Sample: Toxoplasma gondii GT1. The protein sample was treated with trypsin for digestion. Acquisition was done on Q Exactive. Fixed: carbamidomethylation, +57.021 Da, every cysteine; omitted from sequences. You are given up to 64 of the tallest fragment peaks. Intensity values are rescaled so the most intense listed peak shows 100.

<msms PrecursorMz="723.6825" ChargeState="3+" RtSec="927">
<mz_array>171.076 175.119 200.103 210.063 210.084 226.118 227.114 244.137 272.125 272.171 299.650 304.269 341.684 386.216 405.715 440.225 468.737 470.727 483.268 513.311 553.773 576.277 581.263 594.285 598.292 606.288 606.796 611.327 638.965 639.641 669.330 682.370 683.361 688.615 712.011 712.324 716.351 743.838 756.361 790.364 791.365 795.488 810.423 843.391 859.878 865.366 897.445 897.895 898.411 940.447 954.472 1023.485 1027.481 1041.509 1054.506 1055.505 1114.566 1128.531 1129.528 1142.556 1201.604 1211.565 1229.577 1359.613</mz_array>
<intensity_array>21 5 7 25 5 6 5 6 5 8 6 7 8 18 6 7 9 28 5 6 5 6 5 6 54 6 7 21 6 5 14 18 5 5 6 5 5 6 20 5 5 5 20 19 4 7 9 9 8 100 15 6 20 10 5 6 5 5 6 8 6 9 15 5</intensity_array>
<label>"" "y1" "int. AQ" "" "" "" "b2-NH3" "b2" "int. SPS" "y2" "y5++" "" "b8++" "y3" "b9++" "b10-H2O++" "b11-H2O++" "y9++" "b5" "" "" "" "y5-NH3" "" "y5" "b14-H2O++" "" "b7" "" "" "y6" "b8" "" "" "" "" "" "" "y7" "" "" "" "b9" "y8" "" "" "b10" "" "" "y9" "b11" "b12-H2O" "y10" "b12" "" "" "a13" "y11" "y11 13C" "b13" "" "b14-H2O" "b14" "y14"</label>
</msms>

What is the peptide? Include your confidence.
SRPAAGAAQSGSTSPSSAPDNPR (secure, 99%)